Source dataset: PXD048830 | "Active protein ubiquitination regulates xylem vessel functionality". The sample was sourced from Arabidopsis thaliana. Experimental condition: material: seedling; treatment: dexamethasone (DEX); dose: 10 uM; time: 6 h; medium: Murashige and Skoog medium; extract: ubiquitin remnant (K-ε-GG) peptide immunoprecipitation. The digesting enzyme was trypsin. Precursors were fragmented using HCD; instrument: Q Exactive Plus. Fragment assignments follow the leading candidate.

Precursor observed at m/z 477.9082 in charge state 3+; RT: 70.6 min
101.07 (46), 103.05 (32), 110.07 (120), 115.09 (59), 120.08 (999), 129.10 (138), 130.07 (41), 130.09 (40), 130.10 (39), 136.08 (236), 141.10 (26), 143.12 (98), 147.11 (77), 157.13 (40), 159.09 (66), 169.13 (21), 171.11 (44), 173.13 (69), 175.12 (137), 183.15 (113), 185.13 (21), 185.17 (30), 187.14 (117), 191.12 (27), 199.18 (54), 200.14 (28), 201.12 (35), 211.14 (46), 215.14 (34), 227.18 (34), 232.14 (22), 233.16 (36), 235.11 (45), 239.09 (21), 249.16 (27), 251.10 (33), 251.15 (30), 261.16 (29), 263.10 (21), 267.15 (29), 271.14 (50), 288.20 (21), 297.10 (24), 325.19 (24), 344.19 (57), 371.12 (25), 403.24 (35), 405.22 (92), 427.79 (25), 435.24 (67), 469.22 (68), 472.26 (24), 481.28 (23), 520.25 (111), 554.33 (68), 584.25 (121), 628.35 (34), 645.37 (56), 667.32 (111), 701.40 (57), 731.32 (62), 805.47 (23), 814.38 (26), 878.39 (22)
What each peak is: 175.12 is y1 +R; 469.22 is y3 +FM(ox); 584.25 is y4 +D; 731.32 is y5 +F; 878.39 is y6 +F; 344.19 is b2 +TK(gg); 554.33 is b4 +PI; 701.40 is b5 +F; 405.22 is y3-CH4SO; 520.25 is y4-CH4SO; 667.32 is y5-CH4SO; 814.38 is y6-CH4SO; 120.08 is Imm-F
Match: TK(gg)PIFFDFM(ox)R (confident, 99%)
Mods: a diglycine remnant of ubiquitin on K2 and oxidation on M9
Calculated monoisotopic mass: 1430.7017 Da
Share of listed intensity explained: 44%
Bonds covered: 6 of 9
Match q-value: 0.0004